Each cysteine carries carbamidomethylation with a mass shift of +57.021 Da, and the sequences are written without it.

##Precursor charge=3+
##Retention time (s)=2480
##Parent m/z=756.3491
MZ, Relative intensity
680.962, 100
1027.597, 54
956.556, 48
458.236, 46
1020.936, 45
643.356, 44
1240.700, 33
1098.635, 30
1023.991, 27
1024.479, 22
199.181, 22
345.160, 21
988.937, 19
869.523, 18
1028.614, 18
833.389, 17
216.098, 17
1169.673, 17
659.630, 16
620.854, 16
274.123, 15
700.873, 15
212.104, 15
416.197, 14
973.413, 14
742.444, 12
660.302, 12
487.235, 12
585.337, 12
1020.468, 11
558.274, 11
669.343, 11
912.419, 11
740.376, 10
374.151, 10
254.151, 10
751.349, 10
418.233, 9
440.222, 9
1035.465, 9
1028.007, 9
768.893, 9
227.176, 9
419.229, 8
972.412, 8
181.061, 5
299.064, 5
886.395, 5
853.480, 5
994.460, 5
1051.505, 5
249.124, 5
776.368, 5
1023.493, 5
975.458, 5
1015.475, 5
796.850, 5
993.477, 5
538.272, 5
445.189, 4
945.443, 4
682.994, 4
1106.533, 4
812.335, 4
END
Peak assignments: 419.229 y5; 538.272 y10++; 796.850 y15++; 972.412 y18++; 1020.936 y19++; 680.962 y19+++; 227.176 b2; 1020.468 b9; 988.937 y19-CH4SO++; 945.443 b8-H2O; 199.181 a2
Top hit: IIPGFM[Oxidation]CQGGDFTRHN[Deamidated]GTGGK
Certainty: moderate

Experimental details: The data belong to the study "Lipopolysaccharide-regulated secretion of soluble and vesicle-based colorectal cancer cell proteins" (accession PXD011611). Organism of origin: Homo sapiens. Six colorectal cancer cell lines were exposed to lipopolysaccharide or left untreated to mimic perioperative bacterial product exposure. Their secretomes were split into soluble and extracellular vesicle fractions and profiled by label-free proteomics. Conditions of this sample: health: colorectal cancer. Digestion enzyme: trypsin. Precursors were fragmented using HCD; instrument: Q Exactive.